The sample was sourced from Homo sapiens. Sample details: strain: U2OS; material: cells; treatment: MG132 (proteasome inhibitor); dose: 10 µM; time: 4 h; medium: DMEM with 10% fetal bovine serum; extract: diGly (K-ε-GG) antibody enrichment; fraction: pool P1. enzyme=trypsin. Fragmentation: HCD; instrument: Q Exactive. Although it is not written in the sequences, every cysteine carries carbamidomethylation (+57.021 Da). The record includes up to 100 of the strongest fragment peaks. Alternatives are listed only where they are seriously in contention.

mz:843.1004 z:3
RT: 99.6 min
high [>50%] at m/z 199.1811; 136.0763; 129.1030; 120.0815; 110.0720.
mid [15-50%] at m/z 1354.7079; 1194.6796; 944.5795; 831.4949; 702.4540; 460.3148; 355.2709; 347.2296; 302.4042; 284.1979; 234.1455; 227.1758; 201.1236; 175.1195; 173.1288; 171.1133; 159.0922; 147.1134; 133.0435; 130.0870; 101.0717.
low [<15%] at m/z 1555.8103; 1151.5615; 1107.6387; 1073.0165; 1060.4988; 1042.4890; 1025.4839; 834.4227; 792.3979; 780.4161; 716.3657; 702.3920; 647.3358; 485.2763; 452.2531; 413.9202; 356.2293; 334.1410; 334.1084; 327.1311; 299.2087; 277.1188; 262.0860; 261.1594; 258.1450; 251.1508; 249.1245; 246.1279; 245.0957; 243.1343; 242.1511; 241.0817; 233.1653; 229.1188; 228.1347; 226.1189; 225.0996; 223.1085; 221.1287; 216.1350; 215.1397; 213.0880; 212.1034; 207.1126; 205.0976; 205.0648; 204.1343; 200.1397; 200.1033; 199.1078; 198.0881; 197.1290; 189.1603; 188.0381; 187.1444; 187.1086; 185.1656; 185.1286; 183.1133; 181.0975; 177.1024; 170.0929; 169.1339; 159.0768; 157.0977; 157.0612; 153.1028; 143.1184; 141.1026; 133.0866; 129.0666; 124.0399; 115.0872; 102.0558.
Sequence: ILGVGM(+15.99)EEQSICSYLEK(+114.04)ILSK
Confidence in the match: confident, 99%
Modifications: oxidation on M6 and a diglycine remnant of ubiquitin on K17
Formula: C109H183N27O37S2
Calculated mass: 2526.2710 Da
Mass error: +3.3 ppm
Intensity explained: 46%
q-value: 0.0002
Species: Homo sapiens
Stretches of unproven order: G5-E7, E8-S10
Interpreted peaks: 101.0717 = immonium Q, 102.0558 = immonium E, 129.1030 = y(1)-18, 130.0870 = y(1)-17, 133.0435 = immonium C(cam), 136.0763 = immonium Y, 147.1134 = y(1), 199.1811 = a(2), 216.1350 = y(2)-18, 227.1758 = b(2), 234.1455 = y(2), 284.1979 = b(3), 334.1084 = GM(+15.99)E internal, 347.2296 = y(3), 460.3148 = y(4), 485.2763 = LEK(+114.04) internal, 702.4540 = y(5), 716.3657 = b(7), 831.4949 = y(6), 944.5795 = y(7), 1025.4839 = b(17)-18^2+, 1042.4890 = b(10)-18, 1060.4988 = b(10), 1073.0165 = y(17)^2+, 1107.6387 = y(8), 1194.6796 = y(9), 1354.7079 = y(10)